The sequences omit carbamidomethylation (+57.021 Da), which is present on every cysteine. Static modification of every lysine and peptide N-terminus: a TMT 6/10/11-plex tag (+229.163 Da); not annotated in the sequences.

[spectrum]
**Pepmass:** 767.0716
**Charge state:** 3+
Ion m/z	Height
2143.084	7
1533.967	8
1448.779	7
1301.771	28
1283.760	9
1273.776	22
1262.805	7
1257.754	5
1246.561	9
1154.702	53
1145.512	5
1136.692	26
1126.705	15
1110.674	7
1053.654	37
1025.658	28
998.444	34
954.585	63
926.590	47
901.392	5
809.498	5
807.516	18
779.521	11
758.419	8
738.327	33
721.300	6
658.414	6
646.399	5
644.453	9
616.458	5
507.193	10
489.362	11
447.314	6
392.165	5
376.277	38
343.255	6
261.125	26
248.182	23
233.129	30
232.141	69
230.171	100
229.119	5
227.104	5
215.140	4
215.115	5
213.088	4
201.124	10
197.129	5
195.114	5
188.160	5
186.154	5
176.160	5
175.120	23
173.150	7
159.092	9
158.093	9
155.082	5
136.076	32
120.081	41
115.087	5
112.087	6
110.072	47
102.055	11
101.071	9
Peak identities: y1 +R 175.120 | y2 +G 232.141 | y6 738.327 | y7 +Y 901.392 | y8 +P 998.444 | y9 +F 1145.512 | y10 +T 1246.561 | b2 +GK 644.453 | b3 +Y 807.516 | b4 +F 954.585 | b5 +V 1053.654 | b6 +T 1154.702 | b7 +F 1301.771 | y1-NH3 158.093 | y2-NH3 215.115 | y6-NH3 721.300 | b6-H2O 1136.692 | b7-H2O 1283.760 | a2 616.458 | a3 779.521 | a4 926.590 | a5 1025.658 | a6 1126.705 | a7 1273.776 | int(VT) 201.124 | int(PY-CO) 233.129 | int(PY) 261.125 | int(PYM) 392.165 | int(PYMN(deam)) 507.193 | imm R-NH3 112.087 | imm F 120.081 | imm Y 136.076 | whole tag 230.171
Best hit: GKYFVTFPYPYMN(deam)GR, probability 98%
Modified residues: deamidation on N13
Formula: C105[13C]8H161N21[15N]2O26S
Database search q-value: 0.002
Protein: Leucine--tRNA ligase, cytoplasmic (LARS1, Q9P2J5)
Observed mass: 2298.193 Da
Stretches of unproven order: G1-K2, P10-N13

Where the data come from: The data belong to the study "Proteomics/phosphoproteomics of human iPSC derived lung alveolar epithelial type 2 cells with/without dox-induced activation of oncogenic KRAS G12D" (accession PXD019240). Species sampled: Homo sapiens. Recorded for this sample: strain: iPSC line with NKX2-1 GFP and SFTPC tdTomato reporters; material: iPSC-derived alveolar epithelial type 2 cells; genotype: doxycycline-inducible KRAS G12D in AAVS1; extract: whole proteome; tmt mix: doxycycline vs vehicle. Proteolytic enzyme: trypsin. Data were collected on Q Exactive HF-X. Where isotope peaks gave a fragment's charge, it was converted to its singly charged m/z.